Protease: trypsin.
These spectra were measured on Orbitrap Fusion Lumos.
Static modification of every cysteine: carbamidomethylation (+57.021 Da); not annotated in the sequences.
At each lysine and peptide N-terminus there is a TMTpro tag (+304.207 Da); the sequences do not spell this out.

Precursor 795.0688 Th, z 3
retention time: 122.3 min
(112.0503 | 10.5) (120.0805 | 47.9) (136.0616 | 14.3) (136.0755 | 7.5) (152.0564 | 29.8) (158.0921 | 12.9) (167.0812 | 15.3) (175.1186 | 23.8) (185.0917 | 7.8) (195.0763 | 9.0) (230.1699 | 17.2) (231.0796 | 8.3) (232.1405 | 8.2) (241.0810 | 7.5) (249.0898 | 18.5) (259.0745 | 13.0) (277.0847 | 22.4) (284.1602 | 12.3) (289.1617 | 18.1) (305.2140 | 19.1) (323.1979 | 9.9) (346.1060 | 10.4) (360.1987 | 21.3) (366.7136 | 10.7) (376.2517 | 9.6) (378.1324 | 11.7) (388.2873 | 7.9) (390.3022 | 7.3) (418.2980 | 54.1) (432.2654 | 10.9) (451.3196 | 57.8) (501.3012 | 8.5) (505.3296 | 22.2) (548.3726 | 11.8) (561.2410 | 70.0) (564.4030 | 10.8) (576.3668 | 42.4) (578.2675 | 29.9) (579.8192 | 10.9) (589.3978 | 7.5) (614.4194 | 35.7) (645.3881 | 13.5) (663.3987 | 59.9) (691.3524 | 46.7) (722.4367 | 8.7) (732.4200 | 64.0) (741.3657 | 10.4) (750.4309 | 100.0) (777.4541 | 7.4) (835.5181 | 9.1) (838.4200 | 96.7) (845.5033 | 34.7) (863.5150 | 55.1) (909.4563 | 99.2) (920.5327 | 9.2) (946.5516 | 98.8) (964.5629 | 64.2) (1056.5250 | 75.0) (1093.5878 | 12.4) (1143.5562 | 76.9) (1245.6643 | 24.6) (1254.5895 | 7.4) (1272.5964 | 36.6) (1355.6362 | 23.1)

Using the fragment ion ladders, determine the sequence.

With m/z 795.0688 and charge 3+, the precursor has a neutral mass of 2382.185 Da.

The y series goes from the C-terminus, and its starting value is water plus a proton (19.018):
y1 175.1186: +156.1008 = R
y2 232.1405: +57.0219 = G
y3 289.1617: +57.0212 = G
y4 360.1987: +71.0370 = A
y 578.2675: +218.0688 = possibly A + M(+15.99), or M + S (order not shown)
y 691.3524: +113.0849 = L/I
y 838.4200: +147.0676 = F
y 909.4563: +71.0363 = A
y 1056.5250: +147.0687 = F
y 1143.5562: +87.0312 = S
y 1272.5964: +129.0402 = E
MH+ minus the last y ion: 1110.60 = unidentified residues

b series, N-terminal end first, starting from the mass of a proton (1.007):
b1 418.2980: +417.2907 = L/I with the terminal +304.21
b2 505.3296: +87.0316 = S
b3 576.3668: +71.0372 = A
b4 663.3987: +87.0319 = S
b5 750.4309: +87.0322 = S
b6 863.5150: +113.0841 = L/I
b7 964.5629: +101.0479 = T

Joining the ladders at b 964.5629 and y 1272.5964: 147.04 = M(+15.99)

That gives LSASSLTM[Oxidation]ESFAFL<gap 218.0688>AGGR; these steps do not settle the rest. L is written for L/I.

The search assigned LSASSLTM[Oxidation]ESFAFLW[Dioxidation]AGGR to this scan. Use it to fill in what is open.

218.0688 Da is W[Dioxidation], whose residues add up to 218.069.
Peptide mass: 2382.185 Da (calculated).

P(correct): 0.90
What each peak is: imm(F) at 120.0805 | y1-NH3 at 158.0921 | y1 at 175.1186 | int TM[Oxidation]-H2O at 231.0796 | y2 at 232.1405 | int TM[Oxidation] at 249.0898 | int M[Oxidation]E-H2O at 259.0745 | int M[Oxidation]E at 277.0847 | y3 at 289.1617 | cleaved tag at 305.2140 | y4 at 360.1987 | int TM[Oxidation]E at 378.1324 | a1 at 390.3022 | b1 at 418.2980 | b2 at 505.3296 | a3 at 548.3726 | y5-NH3 at 561.2410 | b3 at 576.3668 | y5 at 578.2675 | b4-H2O at 645.3881 | b4 at 663.3987 | y6 at 691.3524 | a5 at 722.4367 | b5-H2O at 732.4200 | b5 at 750.4309 | a6 at 835.5181 | y7 at 838.4200 | b6-H2O at 845.5033 | b6 at 863.5150 | y8 at 909.4563 | b7-H2O at 946.5516 | b7 at 964.5629 | y9 at 1056.5250 | b8-H2O at 1093.5878 | y10 at 1143.5562 | y11-H2O at 1254.5895 | y11 at 1272.5964 | y12-CH4SO at 1355.6362